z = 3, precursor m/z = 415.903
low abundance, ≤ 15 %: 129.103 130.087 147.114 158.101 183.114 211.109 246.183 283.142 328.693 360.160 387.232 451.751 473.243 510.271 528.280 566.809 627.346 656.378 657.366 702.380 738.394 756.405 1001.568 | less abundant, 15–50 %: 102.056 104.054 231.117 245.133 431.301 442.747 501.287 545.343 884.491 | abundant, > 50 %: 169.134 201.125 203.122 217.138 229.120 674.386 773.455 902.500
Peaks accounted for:
y(1)	147.11
y(2)	246.18
y(4)	431.30
y(5)	545.34
y(6)	674.39
y(7)	773.46
y(7)++	387.23
y(8)	902.50
y(8)++	451.75
y(9)	1001.57
y(9)++	501.29
y(10)++	566.81
b(2)	245.13
b(4)	473.24
y(1)-H2O	129.10
y(1)-NH3	130.09
y(6)-H2O	656.38
y(6)-NH3	657.37
y(6)-H2O++	328.69
y(8)-H2O	884.49
y(8)-H2O++	442.75
a(2)	217.14
internal VE-CO	201.13
internal MV-CO	203.12
internal VE-H2O	211.11
internal VE	229.12
internal MV	231.12
internal MVE	360.16
imm(E)	102.06
imm(M)	104.05
First choice: IMVEVENGKVK, probability 0.99
Elemental formula: C54H96N14O17S
Theoretical neutral mass: 1244.6799 Da
Explained intensity: 84%
Bond coverage: 9 of 10
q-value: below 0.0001
Protein match: Periplasmic [NiFe] hydrogenase large subunit (C3Y92_13770, A0A4V0YR16)

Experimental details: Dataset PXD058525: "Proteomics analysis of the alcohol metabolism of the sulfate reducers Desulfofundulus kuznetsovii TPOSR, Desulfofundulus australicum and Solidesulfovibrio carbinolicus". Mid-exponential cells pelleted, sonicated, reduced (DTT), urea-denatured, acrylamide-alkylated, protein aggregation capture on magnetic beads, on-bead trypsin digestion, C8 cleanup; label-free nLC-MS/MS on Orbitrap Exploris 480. Conditions of this sample: material: cells; genotype: wild type; treatment: electron donor: methanol; dose: 20 mM; medium: sulfate basal medium with cobalt and vitamin B12; time: mid-exponential phase. Cleavage enzyme: trypsin. Measured on Orbitrap Exploris 480 (HCD).